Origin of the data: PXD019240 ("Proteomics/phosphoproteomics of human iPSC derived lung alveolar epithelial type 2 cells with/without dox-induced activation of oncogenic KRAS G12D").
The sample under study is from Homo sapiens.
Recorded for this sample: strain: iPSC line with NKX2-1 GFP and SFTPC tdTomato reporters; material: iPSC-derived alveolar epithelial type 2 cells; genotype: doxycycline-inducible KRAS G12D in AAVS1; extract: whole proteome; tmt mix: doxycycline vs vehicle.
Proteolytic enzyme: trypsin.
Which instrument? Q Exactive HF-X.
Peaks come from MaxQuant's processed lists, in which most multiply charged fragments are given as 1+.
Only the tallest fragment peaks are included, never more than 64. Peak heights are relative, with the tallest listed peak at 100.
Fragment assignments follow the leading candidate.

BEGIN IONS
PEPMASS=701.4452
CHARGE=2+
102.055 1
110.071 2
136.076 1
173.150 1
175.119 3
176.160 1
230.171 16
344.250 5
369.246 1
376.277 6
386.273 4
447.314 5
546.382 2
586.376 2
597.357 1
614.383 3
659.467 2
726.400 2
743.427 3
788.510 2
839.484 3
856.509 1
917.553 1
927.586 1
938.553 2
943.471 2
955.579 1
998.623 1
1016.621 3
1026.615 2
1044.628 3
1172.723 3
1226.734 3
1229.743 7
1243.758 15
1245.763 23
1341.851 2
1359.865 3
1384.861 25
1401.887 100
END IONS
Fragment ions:
- 1401.887: prec
- 230.171: whole tag
- 376.277: y1
- 447.314: y2
- 386.273: b1
- 743.427: b4
- 1016.621: y7
- 614.383: b3
- 839.484: b5-17
- 659.467: y4
- 1026.615: b7
- 726.400: b4-17
- 546.382: y3
- 788.510: y5
- 938.553: b6-17
- 917.553: y6
- 955.579: b6
- 102.055: Imm-E
- 998.623: a7
- 597.357: b3-17
- 856.509: b5
- 927.586: a6
Match: [+229.1629]-RVEELVAK[+229.1629]
Est. probability: 99%
Elemental formula: C57[13C]8H114N14[15N]2O17; Calculated mass: 1400.8757 Da; Precursor mass error: +0.1 ppm; Bond coverage: 7 of 7; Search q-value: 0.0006; Source protein: Arginine and glutamate-rich protein 1 (ARGLU1, Q9NWB6); Protein's organism: Homo sapiens; Measured neutral mass: 1400.876 Da